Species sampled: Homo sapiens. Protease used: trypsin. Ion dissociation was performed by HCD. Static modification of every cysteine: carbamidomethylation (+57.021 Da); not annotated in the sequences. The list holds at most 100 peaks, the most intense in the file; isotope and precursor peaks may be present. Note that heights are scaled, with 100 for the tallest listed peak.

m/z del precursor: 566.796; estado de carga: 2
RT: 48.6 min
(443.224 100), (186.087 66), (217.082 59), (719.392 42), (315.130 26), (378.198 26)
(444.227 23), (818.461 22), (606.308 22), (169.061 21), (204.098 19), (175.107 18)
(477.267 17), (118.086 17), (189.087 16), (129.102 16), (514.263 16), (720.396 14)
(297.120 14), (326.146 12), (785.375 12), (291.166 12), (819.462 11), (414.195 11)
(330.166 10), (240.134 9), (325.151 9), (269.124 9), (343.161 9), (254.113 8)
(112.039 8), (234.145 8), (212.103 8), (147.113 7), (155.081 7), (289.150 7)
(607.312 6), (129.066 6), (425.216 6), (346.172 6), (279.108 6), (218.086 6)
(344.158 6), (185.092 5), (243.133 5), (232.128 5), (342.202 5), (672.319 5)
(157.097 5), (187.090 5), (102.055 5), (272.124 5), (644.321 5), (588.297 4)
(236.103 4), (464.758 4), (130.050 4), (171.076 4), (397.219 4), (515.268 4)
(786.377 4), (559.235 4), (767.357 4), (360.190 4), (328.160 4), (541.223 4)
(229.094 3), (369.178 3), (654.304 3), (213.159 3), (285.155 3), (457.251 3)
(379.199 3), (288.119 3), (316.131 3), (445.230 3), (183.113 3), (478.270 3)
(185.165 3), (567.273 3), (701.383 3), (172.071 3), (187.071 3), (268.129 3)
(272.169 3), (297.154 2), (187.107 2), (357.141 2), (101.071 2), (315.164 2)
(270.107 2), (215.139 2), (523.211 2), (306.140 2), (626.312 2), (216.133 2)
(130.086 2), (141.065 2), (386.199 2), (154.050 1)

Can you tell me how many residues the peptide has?
11 residues long.

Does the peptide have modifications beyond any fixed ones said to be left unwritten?
Yes, it carries acetylation on the N-terminus.

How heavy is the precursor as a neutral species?
With 1.00728 as the proton mass, (m/z − 1.00728) × 2 = 1131.577 Da.

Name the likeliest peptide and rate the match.
(ac)-SGQVLEVSGSK
Reliability: very strong
Other contenders: n/a

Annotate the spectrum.
719.392 [y7] | 315.130 [b3] | 378.198 [y4] | 818.461 [y8] | 606.308 [y6] | 169.061 [b2-H2O] | 477.267 [y5] | 129.102 [y1-H2O] | 720.396 [y7 M+1] | 297.120 [b3-H2O] | 291.166 [y3] | 819.462 [y8 M+1] | 414.195 [b4] | 234.145 [y2] | 147.113 [y1] | 607.312 [y6 M+1] | 342.202 [int. VLE] | 102.055 [a1] | 588.297 [y6-H2O] | 464.758 [y9-H2O++] | 130.050 [b1] | 360.190 [y4-H2O] | 285.155 [int. GQV] | 379.199 [y4 M+1] | 316.131 [b3 M+1] | 478.270 [y5 M+1] | 701.383 [y7-H2O] | 187.071 [b2] | 101.071 [immonium Q] | 216.133 [y2-H2O] | 130.086 [y1-NH3]